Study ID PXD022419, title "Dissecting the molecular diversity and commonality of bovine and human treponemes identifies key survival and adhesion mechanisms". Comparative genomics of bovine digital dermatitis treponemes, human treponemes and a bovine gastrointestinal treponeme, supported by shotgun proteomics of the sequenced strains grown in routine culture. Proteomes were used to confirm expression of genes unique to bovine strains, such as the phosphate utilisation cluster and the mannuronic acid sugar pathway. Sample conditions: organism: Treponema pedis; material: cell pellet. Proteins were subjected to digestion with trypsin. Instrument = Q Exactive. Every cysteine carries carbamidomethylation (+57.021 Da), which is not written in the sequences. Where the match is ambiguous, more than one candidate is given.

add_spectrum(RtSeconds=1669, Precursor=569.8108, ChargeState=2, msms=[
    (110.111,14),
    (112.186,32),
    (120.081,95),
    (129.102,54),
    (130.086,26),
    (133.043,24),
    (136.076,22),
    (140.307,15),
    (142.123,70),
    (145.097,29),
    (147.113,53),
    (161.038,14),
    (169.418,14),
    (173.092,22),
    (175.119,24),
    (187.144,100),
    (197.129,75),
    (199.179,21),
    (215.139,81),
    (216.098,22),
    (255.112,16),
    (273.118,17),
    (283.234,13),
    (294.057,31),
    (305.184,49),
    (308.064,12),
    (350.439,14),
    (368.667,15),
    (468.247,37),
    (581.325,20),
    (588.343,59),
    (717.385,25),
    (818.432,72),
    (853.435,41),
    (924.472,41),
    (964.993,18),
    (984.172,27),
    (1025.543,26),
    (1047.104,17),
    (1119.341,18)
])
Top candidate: ITAGSQIYSAK (0.99)
PTMs: none
Calculated monoisotopic mass: 1137.6030 Da
Precursor error: +3.6 ppm
Share of listed intensity explained: 52%
Cleavages seen: 7 of 10
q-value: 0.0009
Observed mass: 1137.607 Da
Residues the ladder does not order: G4-Q6, S9-A10
Peak assignments:
mz,ion
129.102,y1-H2O
130.086,y1-NH3
136.076,immonium Y
145.097,int. TA-CO
147.113,y1
173.092,int. TA
187.144,a2
197.129,b2-H2O
215.139,b2
216.098,int. SQ
273.118,int. GSQ
305.184,y3
468.247,y4
581.325,y5
853.435,y8
924.472,y9
1025.543,y10